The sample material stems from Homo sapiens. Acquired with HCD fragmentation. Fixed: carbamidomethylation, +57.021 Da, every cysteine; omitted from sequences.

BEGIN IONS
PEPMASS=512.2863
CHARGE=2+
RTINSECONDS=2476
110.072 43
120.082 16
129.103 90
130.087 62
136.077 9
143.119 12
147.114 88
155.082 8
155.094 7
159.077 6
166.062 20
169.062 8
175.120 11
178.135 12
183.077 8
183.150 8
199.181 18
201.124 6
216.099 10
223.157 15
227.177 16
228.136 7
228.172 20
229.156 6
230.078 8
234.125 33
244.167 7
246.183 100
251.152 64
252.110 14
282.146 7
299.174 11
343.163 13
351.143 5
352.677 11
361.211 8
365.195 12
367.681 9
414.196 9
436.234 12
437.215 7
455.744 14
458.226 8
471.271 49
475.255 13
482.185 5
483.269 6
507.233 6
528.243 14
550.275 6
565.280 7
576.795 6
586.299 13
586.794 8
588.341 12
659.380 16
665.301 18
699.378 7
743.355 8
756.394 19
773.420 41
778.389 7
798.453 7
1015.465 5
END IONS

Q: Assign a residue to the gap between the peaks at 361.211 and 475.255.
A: Peak-to-peak difference 114.044; matches asparagine (N), residue mass 114.043.

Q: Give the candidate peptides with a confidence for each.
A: LHNALNDVK [0.99]

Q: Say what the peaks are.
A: 110.072 = H immonium | 129.103 = y1-H2O | 130.087 = y1-NH3 | 147.114 = y1 | 223.157 = a2 | 228.136 = int. LN | 228.172 = y2-H2O | 229.156 = y2-NH3 | 230.078 = int. ND | 246.183 = y2 | 251.152 = b2 | 252.110 = int. HN | 299.174 = int. NAL | 343.163 = int. LND | 361.211 = y3 | 365.195 = b3 | 436.234 = b4 | 455.744 = y8++ | 458.226 = y4-NH3 | 475.255 = y4 | 588.341 = y5 | 659.380 = y6 | 756.394 = y7-NH3 | 773.420 = y7 | 778.389 = b7

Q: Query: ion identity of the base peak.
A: The peak at m/z 246.183 is the ion y2, which here means the last 2 residues (VK), charge 1+.

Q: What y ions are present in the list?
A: y1, y2, y3, y4, y5, y6, y7 and y8.